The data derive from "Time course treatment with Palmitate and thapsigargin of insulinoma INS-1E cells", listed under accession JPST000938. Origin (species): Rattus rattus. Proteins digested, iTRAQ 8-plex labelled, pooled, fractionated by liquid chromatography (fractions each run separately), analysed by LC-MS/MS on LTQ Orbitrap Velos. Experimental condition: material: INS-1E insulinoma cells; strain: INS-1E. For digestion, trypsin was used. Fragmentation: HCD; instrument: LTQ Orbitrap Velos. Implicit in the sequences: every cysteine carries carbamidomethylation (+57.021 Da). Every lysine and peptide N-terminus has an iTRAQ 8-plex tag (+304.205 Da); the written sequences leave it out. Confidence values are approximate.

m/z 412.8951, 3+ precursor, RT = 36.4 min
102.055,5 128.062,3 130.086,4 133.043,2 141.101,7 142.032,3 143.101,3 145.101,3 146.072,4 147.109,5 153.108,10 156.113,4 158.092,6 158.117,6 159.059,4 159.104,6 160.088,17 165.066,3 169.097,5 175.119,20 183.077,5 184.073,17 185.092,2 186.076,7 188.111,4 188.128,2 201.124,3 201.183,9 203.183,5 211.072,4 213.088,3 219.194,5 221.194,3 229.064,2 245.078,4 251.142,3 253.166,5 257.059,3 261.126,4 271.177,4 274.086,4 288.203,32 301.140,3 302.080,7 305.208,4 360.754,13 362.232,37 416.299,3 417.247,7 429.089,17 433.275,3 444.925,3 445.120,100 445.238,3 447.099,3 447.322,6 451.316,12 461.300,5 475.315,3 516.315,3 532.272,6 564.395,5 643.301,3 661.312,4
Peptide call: GLTEDEIR [confident, 99%]
Mods: only the fixed ones
Chemical formula: C45[13C]7H89N14[15N]O19
Error: -2.4 ppm
Cleavages seen: 7 of 7
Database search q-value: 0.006
From protein: Atypical kinase COQ8B, mitochondrial (Coq8b, Q6AY19)
Position in protein: 54-61
Order taken from the database: none
Ion assignments: 175.119 -> y1+ +R; 288.203 -> y2+ +I; 417.247 -> y3+ +E; 532.272 -> y4+ +D; 661.312 -> y5+ +E; 362.232 -> b1+ +G; 475.315 -> b2+ +L; 158.092 -> y1-NH3+; 271.177 -> y2-NH3+; 643.301 -> y5-H2O+; 447.322 -> a2+; 102.055 -> Imm-E; 305.208 -> tag ion